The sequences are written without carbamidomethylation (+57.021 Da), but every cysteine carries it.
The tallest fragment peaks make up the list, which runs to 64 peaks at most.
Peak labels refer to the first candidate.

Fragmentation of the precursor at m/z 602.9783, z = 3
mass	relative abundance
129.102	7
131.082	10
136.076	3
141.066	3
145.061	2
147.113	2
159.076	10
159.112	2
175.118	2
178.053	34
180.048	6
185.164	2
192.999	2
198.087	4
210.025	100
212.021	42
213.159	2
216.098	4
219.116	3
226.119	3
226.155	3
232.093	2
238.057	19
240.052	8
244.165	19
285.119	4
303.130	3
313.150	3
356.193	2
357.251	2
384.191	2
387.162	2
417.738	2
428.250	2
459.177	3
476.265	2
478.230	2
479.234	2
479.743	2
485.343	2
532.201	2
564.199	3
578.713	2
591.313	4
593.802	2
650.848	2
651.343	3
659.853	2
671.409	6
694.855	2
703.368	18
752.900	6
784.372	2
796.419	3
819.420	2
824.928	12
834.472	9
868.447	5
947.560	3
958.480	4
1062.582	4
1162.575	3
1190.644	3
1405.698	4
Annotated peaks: 147.113 y1; 244.165 y2; 357.251 y3; 485.343 y4; 671.409 y6; 834.472 y7; 417.738 y7++; 947.560 y8; 1062.582 y9; 1190.644 y10; 659.853 y11++; 703.368 y12++; 752.900 y13++; 796.419 y14++; 824.928 y15++; 868.447 y16++; 159.076 b2; 216.098 b3; 303.130 b4; 129.102 y1-H2O; 226.155 y2-H2O; 650.848 y11-H2O++; 651.343 y11-NH3++; 694.855 y12-NH3++; 141.066 b2-H2O; 198.087 b3-H2O; 285.119 b4-H2O; 384.191 b5-H2O; 131.082 a2; 232.093 int SGS; 428.250 int GEKI; 478.230 int YGEK; 136.076 immonium Y
Peptide matches:
1) ASGSVSQQDIYGEKIPK: very strong, 99%
Mods: none; Chemical formula: C78H127N21O28; Theoretical neutral mass: 1805.9159 Da; Matched intensity: 38%; Cleavages seen: 15 of 16; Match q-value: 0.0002; From protein: Zinc finger protein 555 (ZNF555, Q8NEP9); Taxon: Homo sapiens; Neutral mass: 1805.913 Da

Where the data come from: Sample species: Homo sapiens. Recorded for this sample: strain: HEK293T; material: cells; genotype: FLAG-KAP1 overexpression. The proteins underwent trypsin digestion. The mass spectrometer used was Q Exactive, with HCD as the fragmentation method.